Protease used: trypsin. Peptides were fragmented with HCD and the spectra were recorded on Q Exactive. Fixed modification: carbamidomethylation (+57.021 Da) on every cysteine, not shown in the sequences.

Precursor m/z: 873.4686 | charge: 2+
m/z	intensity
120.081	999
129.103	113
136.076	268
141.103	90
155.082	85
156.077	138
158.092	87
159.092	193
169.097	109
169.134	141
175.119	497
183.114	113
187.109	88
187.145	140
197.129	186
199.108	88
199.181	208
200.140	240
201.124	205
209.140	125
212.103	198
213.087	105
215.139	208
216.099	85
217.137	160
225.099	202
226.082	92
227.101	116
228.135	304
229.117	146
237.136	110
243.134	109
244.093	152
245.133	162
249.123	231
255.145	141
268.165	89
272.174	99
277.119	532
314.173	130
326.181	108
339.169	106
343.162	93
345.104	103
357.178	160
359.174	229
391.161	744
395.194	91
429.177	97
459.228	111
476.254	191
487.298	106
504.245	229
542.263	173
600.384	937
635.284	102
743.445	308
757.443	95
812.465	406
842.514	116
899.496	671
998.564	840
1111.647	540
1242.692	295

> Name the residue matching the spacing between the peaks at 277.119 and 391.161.
Taking the difference yields 114.042, in agreement with asparagine (N), residue mass 114.043.

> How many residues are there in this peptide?
Peptide length = 16 residues.

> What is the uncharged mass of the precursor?
The value is 1744.923 Da, the product of (m/z − 1.00728) and 2.

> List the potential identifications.
1) FENLMIVSPDIGGVVR (0.99)

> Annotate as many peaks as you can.
- 175.119: y1
- 487.298: y5
- 600.384: y6
- 812.465: y8
- 899.496: y9
- 998.564: y10
- 1111.647: y11
- 1242.692: y12
- 277.119: b2
- 391.161: b3
- 504.245: b4
- 635.284: b5
- 158.092: y1-NH3
- 249.123: a2
- 476.254: a4
- 169.097: internal-VS-H2O
- 187.109: internal-VS
- 200.140: internal-NL-CO
- 201.124: internal-DI-CO
- 213.087: internal-PD
- 216.099: internal-EN-CO
- 217.137: internal-LM-CO
- 226.082: internal-EN-H2O
- 228.135: internal-NL
- 229.117: internal-DI
- 244.093: internal-EN
- 245.133: internal-LM
- 339.169: internal-ENL-H2O
- 343.162: internal-DIGG
- 357.178: internal-ENL
- 359.174: internal-NLM
- 120.081: Imm-F

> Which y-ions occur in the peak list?
y1, y5, y6, y8, y9, y10, y11 and y12.

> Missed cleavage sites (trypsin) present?
Missed cleavages: none.